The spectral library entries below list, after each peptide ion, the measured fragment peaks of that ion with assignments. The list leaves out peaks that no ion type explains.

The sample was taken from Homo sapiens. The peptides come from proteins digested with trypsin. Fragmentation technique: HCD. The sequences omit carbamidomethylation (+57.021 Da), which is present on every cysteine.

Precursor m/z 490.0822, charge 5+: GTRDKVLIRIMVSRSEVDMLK
(129.103 306) <y1-18>
(130.087 288) <y1-17>
(131.082 24) <a2>
(147.114 346) <y1>
(260.198 102) <y2>
(270.650 87) <b5-18^2>
(279.655 33) <b5^2>
(320.184 201) <b6-18^2>
(329.189 260) <b6^2>
(385.730 31) <b7^2>
(391.240 118) <y3>
(400.231 65) <RDK internal>
(430.206 159) <b4>
(478.677 24) <y20^5>
(486.479 146) <precursor-18^5>
(486.679 242) <precursor-17^5>
(486.880 142) <precursor-17^5 13C>
(487.080 90) <precursor-17^5 13C2>
(487.281 56) <precursor-17^5 13C3>
(501.284 36) <TRDK internal>
(506.268 37) <y4>
(532.776 35) <y9^2>
(540.293 37) <b5-18>
(558.303 430) <b5>
(559.649 232) <y14^3>
(559.982 305) <y14^3 13C>
(582.310 50) <y10^2>
(597.343 878) <y15^3>
(605.341 24) <y5>
(614.687 84) <b16^3>
(615.021 108) <b16^3 13C>
(630.366 232) <y16^3>
(642.383 27) <b11^2>
(647.711 53) <b17^3>
(657.372 40) <b6>
(686.054 1000) <b18^3>
(729.734 255) <b19^3>
(730.068 404) <b19^3 13C>
Certainty: 0.99

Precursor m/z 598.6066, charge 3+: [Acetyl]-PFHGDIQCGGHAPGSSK
(101.070 124) <immonium Q>
(110.071 489) <immonium H>
(112.075 999) <a1>
(129.102 273) <y1-18>
(130.086 168) <y1-17>
(133.043 58) <immonium C(cam)>
(147.113 342) <y1>
(234.144 113) <y2>
(242.113 70) <PGS internal>
(259.144 168) <a2>
(269.128 328) <b2-18>
(285.134 60) <FH internal>
(287.138 116) <b2>
(310.114 75) <HGD internal>
(329.145 56) <PGSS internal>
(342.178 120) <y7^2>
(378.195 96) <y4>
(419.202 75) <b7^2>
(423.200 61) <HGDI internal>
(424.196 79) <b3>
(475.251 631) <y5>
(479.214 86) <y10^2>
(503.231 223) <y15^3>
(534.731 66) <y11-17^2>
(535.231 79) <y11-17^2 13C>
(543.248 64) <y11^2>
(546.285 264) <y6>
(552.252 56) <y16^3>
(592.601 225) <precursor-18^3>
(596.245 157) <b5>
(615.765 47) <b11-18^2>
(616.261 57) <b11-17^2>
(624.762 102) <b11^2>
(660.287 73) <b12^2>
(683.359 46) <y7>
(685.812 318) <y14^2>
(691.324 54) <b6-18>
(709.328 112) <b6>
(728.326 52) <b14-18^2>
(740.364 64) <y8>
(745.343 82) <y15-18^2>
(745.829 147) <y15-17^2>
(754.337 1000) <y15^2>
(797.384 151) <y9>
(827.875 359) <y16^2>
(837.390 53) <b7>
(957.415 181) <y10>
(1085.484 52) <y11>
(1370.608 52) <y14>
Certainty: 0.99